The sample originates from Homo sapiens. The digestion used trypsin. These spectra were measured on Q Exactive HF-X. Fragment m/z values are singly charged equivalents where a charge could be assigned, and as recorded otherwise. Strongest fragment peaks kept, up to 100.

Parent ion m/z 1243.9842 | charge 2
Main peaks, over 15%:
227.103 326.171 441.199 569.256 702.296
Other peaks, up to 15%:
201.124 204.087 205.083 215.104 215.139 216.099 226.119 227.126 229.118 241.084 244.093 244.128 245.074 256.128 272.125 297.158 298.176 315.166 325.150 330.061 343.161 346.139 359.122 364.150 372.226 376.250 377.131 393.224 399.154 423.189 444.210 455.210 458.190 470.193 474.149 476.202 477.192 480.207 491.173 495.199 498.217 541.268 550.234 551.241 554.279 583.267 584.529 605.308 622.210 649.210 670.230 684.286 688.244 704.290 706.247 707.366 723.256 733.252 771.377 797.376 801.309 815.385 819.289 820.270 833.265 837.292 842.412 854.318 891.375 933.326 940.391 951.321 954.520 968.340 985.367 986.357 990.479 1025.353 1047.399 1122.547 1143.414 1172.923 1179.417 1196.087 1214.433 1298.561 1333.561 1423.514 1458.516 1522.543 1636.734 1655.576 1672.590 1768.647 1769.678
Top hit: FSEMMNNMGGDEDVDLPEVDGAD, very high, 99%
Elemental formula: C100H151N25O43S3 | Precursor error: -0.9 ppm | Matched intensity: 57% | Backbone bonds with an ion: 11 of 22 | Protein match: Prostaglandin E synthase 3 (PTGES3, Q15185) | Location: 123-145 | Measured neutral mass: 2485.954 Da | Stretches of unproven order: F1-E3, M5-N7, G9-D11, E12-D13, V14-D15, P17-E18, D20-G21, A22-D23
Interpreted peaks: y7 (702.30), int. PEVD (441.20), int. DLP (326.17), int. PEVDGA (569.26), y7-H2O (684.29), y8 (815.39), b7-NH3 (837.29), y3-H2O (244.09), b8-NH3 (968.34), y5 (476.20), b7 (854.32), b8 (985.37), y4 (377.13), int. VDGA (343.16), b3 (364.15), int. VDG (272.13), b3-H2O (346.14), y2 (205.08), b16-NH3 (1768.65), b15-NH3 (1655.58), b4 (495.20), b11 (1214.43), b13 (1458.52), y5-H2O (458.19), b15 (1672.59), y8-H2O (797.38), y4-H2O (359.12), b6-NH3 (723.26), b9-NH3 (1025.35), int. MMNN (491.17)